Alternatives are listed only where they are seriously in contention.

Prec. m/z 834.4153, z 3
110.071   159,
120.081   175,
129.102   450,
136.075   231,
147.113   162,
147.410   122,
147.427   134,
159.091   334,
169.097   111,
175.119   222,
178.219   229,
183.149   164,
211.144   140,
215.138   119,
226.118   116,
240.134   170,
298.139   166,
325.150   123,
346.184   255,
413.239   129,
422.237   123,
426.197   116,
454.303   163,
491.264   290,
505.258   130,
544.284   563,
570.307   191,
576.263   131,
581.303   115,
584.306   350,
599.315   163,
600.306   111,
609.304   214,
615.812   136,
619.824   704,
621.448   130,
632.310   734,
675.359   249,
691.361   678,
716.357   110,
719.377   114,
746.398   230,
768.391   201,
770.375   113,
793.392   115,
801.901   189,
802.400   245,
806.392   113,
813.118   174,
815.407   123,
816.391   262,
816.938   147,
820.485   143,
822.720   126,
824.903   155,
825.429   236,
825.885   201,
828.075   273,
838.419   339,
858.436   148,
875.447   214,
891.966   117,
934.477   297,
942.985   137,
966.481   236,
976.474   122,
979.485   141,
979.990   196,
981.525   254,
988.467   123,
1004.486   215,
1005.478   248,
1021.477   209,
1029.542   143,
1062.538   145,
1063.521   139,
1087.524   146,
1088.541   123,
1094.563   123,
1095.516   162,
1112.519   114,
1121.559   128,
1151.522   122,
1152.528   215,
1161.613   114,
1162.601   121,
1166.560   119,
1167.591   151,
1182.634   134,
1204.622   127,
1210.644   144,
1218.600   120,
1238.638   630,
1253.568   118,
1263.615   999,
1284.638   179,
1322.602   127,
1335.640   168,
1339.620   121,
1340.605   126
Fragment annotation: 1263.615 = y(11), 632.310 = y(11)++, 619.824 = b(13)++, 691.361 = y(6), 1238.638 = b(13), 544.284 = y(5), 584.306 = b(12)++, 838.419 = y(7), 159.091 = Imm-W, 491.264 = b(11)++, 816.391 = y(15)-NH3++, 346.184 = y(6)++, 981.525 = b(11), 966.481 = y(8), 175.119 = y(1), 768.391 = b(16)++, 979.990 = b(19)++ isotope, 120.081 = b(3)-H2O++, 240.134 = b(3)-NH3, 298.139 = int. PAE, 1095.516 = y(9), 824.903 = y(15)++, 1167.591 = b(12), 1210.644 = a(13), 979.485 = b(19)++, 1063.521 = b(21)++, 815.407 = y(23)+++, 1166.560 = y(10), 226.118 = int. PAG, 426.197 = int. PAEQ, 169.097 = b(2)-NH3
Possible peptides:
1) GKARPAGNTGAWAPAEQFFPASNR [90%]
Formula: C111H165N35O32
Theoretical neutral mass: 2500.2360 Da
Matched intensity: 45%
Bond coverage: 13 of 23
Measured neutral mass: 2500.224 Da
Residues whose order the peaks leave open: K2-T9, G10-A11, P20-A21, S22-N23

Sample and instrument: Recorded for this sample: run type: standard. Spectra were acquired by HCD fragmentation. Sample: chemically synthesised peptides.